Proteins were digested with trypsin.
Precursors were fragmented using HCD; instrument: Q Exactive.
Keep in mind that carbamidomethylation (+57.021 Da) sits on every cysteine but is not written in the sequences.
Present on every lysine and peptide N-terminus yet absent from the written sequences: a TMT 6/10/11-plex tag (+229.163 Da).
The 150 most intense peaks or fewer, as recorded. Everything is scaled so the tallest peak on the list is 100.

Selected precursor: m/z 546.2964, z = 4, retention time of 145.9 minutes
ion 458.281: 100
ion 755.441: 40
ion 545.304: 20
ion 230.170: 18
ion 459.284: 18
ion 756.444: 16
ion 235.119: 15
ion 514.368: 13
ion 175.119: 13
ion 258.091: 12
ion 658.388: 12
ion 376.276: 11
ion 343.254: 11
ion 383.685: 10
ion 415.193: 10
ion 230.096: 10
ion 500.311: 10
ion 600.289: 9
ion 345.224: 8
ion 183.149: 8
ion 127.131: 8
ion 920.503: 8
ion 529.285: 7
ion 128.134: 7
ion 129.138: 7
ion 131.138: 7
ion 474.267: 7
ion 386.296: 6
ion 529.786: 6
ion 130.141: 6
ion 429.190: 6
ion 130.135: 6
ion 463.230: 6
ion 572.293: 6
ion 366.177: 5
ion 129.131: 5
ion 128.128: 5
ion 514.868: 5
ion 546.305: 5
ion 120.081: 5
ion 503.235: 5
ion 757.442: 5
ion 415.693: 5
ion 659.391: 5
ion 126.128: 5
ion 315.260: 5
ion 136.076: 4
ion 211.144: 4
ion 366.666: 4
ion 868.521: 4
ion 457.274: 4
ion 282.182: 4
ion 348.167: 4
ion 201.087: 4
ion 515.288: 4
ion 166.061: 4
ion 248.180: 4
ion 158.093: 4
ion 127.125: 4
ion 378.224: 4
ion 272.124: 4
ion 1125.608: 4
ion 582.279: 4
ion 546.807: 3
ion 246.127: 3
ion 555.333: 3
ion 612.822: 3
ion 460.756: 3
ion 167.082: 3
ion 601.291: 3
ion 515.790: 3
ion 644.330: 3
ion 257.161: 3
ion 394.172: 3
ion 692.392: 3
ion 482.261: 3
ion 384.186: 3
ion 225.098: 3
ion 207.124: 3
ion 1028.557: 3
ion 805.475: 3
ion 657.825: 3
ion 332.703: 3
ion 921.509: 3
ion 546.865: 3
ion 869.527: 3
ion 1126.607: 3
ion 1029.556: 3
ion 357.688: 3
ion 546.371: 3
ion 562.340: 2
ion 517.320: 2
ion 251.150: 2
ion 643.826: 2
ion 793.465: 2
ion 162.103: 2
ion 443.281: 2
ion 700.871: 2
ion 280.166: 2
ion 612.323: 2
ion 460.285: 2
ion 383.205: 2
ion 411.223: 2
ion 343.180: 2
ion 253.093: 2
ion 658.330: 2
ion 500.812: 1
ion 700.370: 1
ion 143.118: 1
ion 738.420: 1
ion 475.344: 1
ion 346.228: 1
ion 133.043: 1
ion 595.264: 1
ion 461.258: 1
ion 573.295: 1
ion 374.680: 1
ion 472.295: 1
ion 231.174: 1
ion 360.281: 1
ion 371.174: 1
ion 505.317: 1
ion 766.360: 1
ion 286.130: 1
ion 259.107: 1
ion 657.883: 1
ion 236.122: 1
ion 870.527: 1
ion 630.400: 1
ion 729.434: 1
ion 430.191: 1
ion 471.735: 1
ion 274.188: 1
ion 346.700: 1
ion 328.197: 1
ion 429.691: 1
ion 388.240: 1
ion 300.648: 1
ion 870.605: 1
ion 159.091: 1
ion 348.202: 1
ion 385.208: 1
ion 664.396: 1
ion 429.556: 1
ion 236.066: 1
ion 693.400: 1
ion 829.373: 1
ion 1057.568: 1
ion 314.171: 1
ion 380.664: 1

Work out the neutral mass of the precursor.
Result 2181.156 Da; calc: (m/z − 1.00728) × 4.

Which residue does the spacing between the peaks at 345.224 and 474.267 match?
The two peaks differ by 129.043; this matches glutamate (E), residue mass 129.043.

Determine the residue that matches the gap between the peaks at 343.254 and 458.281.
They sit 115.027 apart, and that matches aspartate (D) (residue mass 115.027).

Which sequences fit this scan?
LDPHLDHPCLPLAEAVR (0.99)

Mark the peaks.
175.119 (y1), 274.188 (y2), 345.224 (y3), 474.267 (y4), 658.388 (y6), 755.441 (y7), 378.224 (y7++), 868.521 (y8), 1028.557 (y9), 1125.608 (y10), 343.254 (b1), 458.281 (b2), 555.333 (b3), 692.392 (b4), 346.700 (b4++), 805.475 (b5), 920.503 (b6), 460.756 (b6++), 1057.568 (b7), 529.285 (b7++), 657.825 (b9++), 158.093 (y1-NH3), 257.161 (y2-NH3), 328.197 (y3-NH3), 738.420 (y7-NH3), 315.260 (a1), 664.396 (a4), 183.149 (internal LP-CO), 201.087 (internal AE), 207.124 (internal PH-CO), 211.144 (internal LP), 225.098 (internal DH-CO), 230.096 (internal PC-CO), 235.119 (internal PH), 251.150 (internal HL), 253.093 (internal DH), 258.091 (internal PC), 272.124 (internal AEA), 282.182 (internal PLA), 314.171 (internal LAE), 348.202 (internal PHL), 366.177 (internal HLD), 371.174 (internal PCL), 385.208 (internal LAEA), 411.223 (internal PLAE), 463.230 (internal DPHL), 482.261 (internal PLAEA), 503.235 (internal HLDH), 600.289 (internal PHLDH), 133.043 (imm C(cam)), 230.170 (tag ion), 126.128 (reporter), 127.125 (reporter), 127.131 (reporter), 128.128 (reporter), 128.134 (reporter), 129.131 (reporter), 129.138 (reporter), 130.135 (reporter), 130.141 (reporter), 131.138 (reporter), 231.174 (tag ion 13C), 236.122 (internal PH 13C), 346.228 (y3 13C), 459.284 (b2 13C), 460.285 (b2 13C2), 461.258 (b6++ 13C), 529.786 (b7++ 13C), 601.291 (internal PHLDH 13C), 658.330 (b9++ 13C), 659.391 (y6 13C), 693.400 (b4 13C), 756.444 (y7 13C), 757.442 (y7 13C2), 869.527 (y8 13C), 870.527 (y8 13C2), 921.509 (b6 13C), 1029.556 (y9 13C), 1126.607 (y10 13C)

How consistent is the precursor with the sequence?
m/z calculated: 546.2965. Resulting error: -0.1 ppm.

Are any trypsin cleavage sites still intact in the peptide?
None were missed.